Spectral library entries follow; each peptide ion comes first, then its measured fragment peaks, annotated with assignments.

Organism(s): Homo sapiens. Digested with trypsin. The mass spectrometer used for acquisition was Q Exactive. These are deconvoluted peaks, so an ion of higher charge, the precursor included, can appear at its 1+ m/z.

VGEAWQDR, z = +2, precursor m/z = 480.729
• 140.070 → 2
• 141.065 → 4
• 141.858 → 2
• 143.117 → 2
• 147.113 → 22
• 155.081 → 3
• 156.077 → 2
• 157.097 → 19 [b2]
• 157.133 → 4
• 158.092 → 3 [y1-NH3]
• 159.079 → 2
• 159.092 → 17 [Imm-W]
• 159.113 → 3
• 167.081 → 2
• 169.060 → 3
• 169.096 → 2
• 173.056 → 3
• 173.092 → 2
• 173.128 → 27
• 175.089 → 3
• 175.119 → 27 [y1]
• 182.081 → 3
• 183.112 → 2
• 185.164 → 2
• 185.943 → 2
• 186.088 → 27
• 186.124 → 9
• 187.071 → 10
• 187.088 → 3
• 193.965 → 3
• 199.071 → 2
• 200.139 → 3
• 201.123 → 26
• 207.088 → 2
• 211.976 → 2
• 212.102 → 2
• 215.139 → 4
• 216.098 → 2
• 217.136 → 11
• 221.076 → 2
• 223.156 → 4
• 226.118 → 14
• 228.133 → 4
• 233.165 → 3
• 237.091 → 4
• 239.116 → 2
• 240.098 → 12 [internal-GEA-H2O]
• 243.133 → 4
• 244.128 → 4
• 249.159 → 5
• 252.109 → 18
• 253.166 → 14
• 258.108 → 5 [internal-GEA]
• 261.156 → 14
• 281.150 → 10
• 286.139 → 9 [b3]
• 294.181 → 10
• 299.173 → 4
• 310.177 → 11
• 357.177 → 3 [b4]
• 397.164 → 15
• 401.176 → 4 [y3-NH3]
• 402.115 → 3
• 403.007 → 2
• 409.219 → 4
• 415.173 → 27
• 418.204 → 18 [y3]
• 418.559 → 5
• 433.484 → 3
• 471.715 → 3
• 494.300 → 4
• 515.277 → 3
• 524.244 → 4
• 533.289 → 4
• 544.291 → 13
• 553.277 → 3
• 578.801 → 6
• 589.321 → 5
• 590.323 → 10
• 604.284 → 33 [y4]
• 628.357 → 3
• 632.357 → 4
• 655.847 → 4
• 675.145 → 3
• 675.322 → 58 [y5]
• 683.304 → 4
• 698.317 → 3
• 707.353 → 4
• 716.380 → 5
• 717.363 → 3
• 719.340 → 5
• 745.389 → 9
• 760.352 → 23
• 761.372 → 5
• 775.414 → 4
• 804.360 → 24 [y6]
• 821.389 → 3
• 861.381 → 100 [y7]
• 940.516 → 8
• 958.460 → 31
Conf.: high

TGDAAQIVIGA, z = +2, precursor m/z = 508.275
• 141.101 → 2
• 143.117 → 5 [internal-IG-CO]
• 147.076 → 68 [y2]
• 147.112 → 4
• 155.081 → 2
• 156.076 → 2
• 159.076 → 8 [b2]
• 159.090 → 2
• 161.879 → 2
• 166.085 → 2
• 169.096 → 3
• 170.059 → 3
• 171.112 → 34 [internal-IG]
• 173.128 → 4
• 175.118 → 15
• 183.148 → 3
• 185.128 → 2
• 185.164 → 29 [internal-IV-CO]
• 186.122 → 2
• 197.127 → 4
• 197.636 → 2
• 199.179 → 9
• 200.102 → 4 [internal-AQ]
• 200.140 → 3
• 201.123 → 24
• 213.159 → 32 [internal-IV]
• 214.157 → 3
• 215.139 → 4
• 216.448 → 2
• 217.081 → 2
• 221.960 → 3
• 222.553 → 2
• 225.122 → 2
• 227.174 → 4
• 228.132 → 3
• 229.118 → 4
• 234.039 → 2
• 242.148 → 9 [y3-H2O]
• 243.132 → 3
• 244.090 → 4 [internal-GDA]
• 260.160 → 42 [y3]
• 270.181 → 4 [internal-VIG]
• 271.139 → 14 [internal-AAQ]
• 272.169 → 5
• 274.102 → 20 [b3]
• 313.115 → 4
• 313.187 → 9 [internal-AQI]
• 315.129 → 4 [internal-GDAA]
• 327.129 → 5 [b4-H2O]
• 329.163 → 9
• 341.217 → 4 [y4-H2O]
• 345.141 → 5 [b4]
• 359.229 → 4 [y4]
• 370.169 → 3
• 378.695 → 4
• 384.225 → 10 [internal-AAQI]
• 386.168 → 4 [internal-DAAQ]
• 398.166 → 11 [b5-H2O]
• 412.255 → 3 [internal-AQIV]
• 416.174 → 22 [b5]
• 433.205 → 4
• 438.157 → 2
• 443.191 → 3
• 453.715 → 3
• 456.174 → 3
• 498.223 → 3
• 515.332 → 5
• 524.326 → 5
• 526.227 → 24 [b6-H2O]
• 527.211 → 8 [b6-NH3]
• 529.260 → 4
• 544.234 → 58 [b6]
• 557.291 → 5
• 569.260 → 4
• 584.374 → 3
• 590.697 → 3
• 612.299 → 4
• 615.318 → 3
• 625.302 → 4
• 629.326 → 13 [a7]
• 639.301 → 34 [b7-H2O]
• 641.289 → 3
• 643.301 → 3
• 645.354 → 4
• 653.374 → 3
• 657.316 → 100 [b7]
• 711.365 → 3
• 738.379 → 14 [b8-H2O]
• 739.366 → 8 [b8-NH3]
• 756.386 → 47 [b8]
• 766.454 → 9
• 786.371 → 4
• 788.413 → 11
• 789.404 → 3
• 944.479 → 3
Conf.: high

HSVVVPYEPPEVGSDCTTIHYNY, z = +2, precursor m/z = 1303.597
• 187.106 → 1 [internal-SV]
• 197.103 → 1 [a2]
• 207.087 → 3 [b2-H2O]
• 225.097 → 25 [b2]
• 237.132 → 1
• 276.144 → 5
• 286.175 → 4 [internal-SVV]
• 288.144 → 4
• 296.170 → 1 [a3]
• 301.129 → 4 [internal-HY]
• 306.155 → 3 [b3-H2O]
• 324.165 → 21 [b3]
• 336.202 → 1
• 377.233 → 1
• 385.244 → 1 [internal-SVVV]
• 390.167 → 4 [internal-PYE]
• 395.239 → 10 [a4]
• 405.223 → 9 [b4-H2O]
• 423.233 → 53 [b4]
• 451.229 → 1
• 494.306 → 20 [a5]
• 504.290 → 14 [b5-H2O]
• 520.291 → 1
• 522.302 → 86 [b5]
• 596.242 → 15 [y4]
• 713.319 → 1
• 782.416 → 2 [b7]
• 812.383 → 5
• 849.366 → 1
• 883.462 → 1 [a8]
• 893.449 → 1 [b8-H2O]
• 911.458 → 35 [b8]
• 969.396 → 1
• 987.404 → 1
• 1014.430 → 5 [y8]
• 1042.933 → 2 [y18++]
• 1043.458 → 1
• 1071.456 → 1
• 1082.471 → 1
• 1100.484 → 3
• 1156.540 → 2
• 1213.044 → 1 [b22++]
• 1235.609 → 1
• 1237.559 → 5
• 1238.537 → 1
• 1273.514 → 8 [y11]
• 1333.647 → 1
• 1372.579 → 5 [y12]
• 1400.603 → 3
• 1489.651 → 1
• 1490.642 → 2
• 1515.651 → 1
• 1598.692 → 5
• 1626.685 → 10
• 1677.689 → 7
• 1695.724 → 100 [y15]
• 1789.782 → 3
• 1790.767 → 4
• 1806.756 → 1 [y16-H2O]
• 1824.768 → 3 [y16]
• 1853.204 → 1
• 1897.830 → 1
• 1903.802 → 2
• 1904.784 → 3
• 1988.805 → 1
• 1992.923 → 1 [b19-H2O]
• 2010.936 → 9 [b19]
• 2066.876 → 8 [y18-H2O]
• 2068.845 → 4
• 2084.892 → 55 [y18]
• 2085.856 → 29
• 2147.981 → 6 [b20]
• 2169.966 → 1
• 2183.936 → 14 [y19]
• 2283.031 → 3 [y20]
• 2283.993 → 3
• 2383.072 → 1
• 2588.162 → 10
• 2606.166 → 53 [p]
Conf.: high

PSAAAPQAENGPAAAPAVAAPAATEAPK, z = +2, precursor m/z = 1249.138
• 146.771 → 2
• 181.692 → 2
• 226.118 → 2 [internal-PQ]
• 233.352 → 2
• 244.164 → 11 [y2]
• 256.127 → 2 [b3]
• 327.166 → 4 [b4]
• 334.838 → 2
• 341.178 → 3 [internal-PAAT]
• 367.864 → 2
• 370.205 → 3 [a5]
• 380.192 → 3 [b5-H2O]
• 398.199 → 9 [b5]
• 426.197 → 5 [internal-PQAE]
• 616.320 → 2 [y6]
• 784.416 → 21 [y8]
• 823.386 → 5 [b9]
• 830.285 → 3
• 855.447 → 9 [y9]
• 901.668 → 3
• 926.497 → 11 [y10]
• 927.478 → 3
• 941.369 → 3
• 943.766 → 3
• 1050.531 → 22 [y23++]
• 1051.046 → 20
• 1086.550 → 4
• 1193.642 → 59 [y13]
• 1233.574 → 5 [b14]
• 1240.617 → 4 [p-NH3++]
• 1264.666 → 13 [y14]
• 1265.693 → 10
• 1287.613 → 4
• 1304.610 → 16 [b15]
• 1335.713 → 9 [y15]
• 1503.798 → 9 [y17]
• 1560.837 → 20 [y18]
• 1804.905 → 4
• 1874.959 → 4 [y21]
• 2101.046 → 10
• 2497.254 → 100 [p]
Conf.: high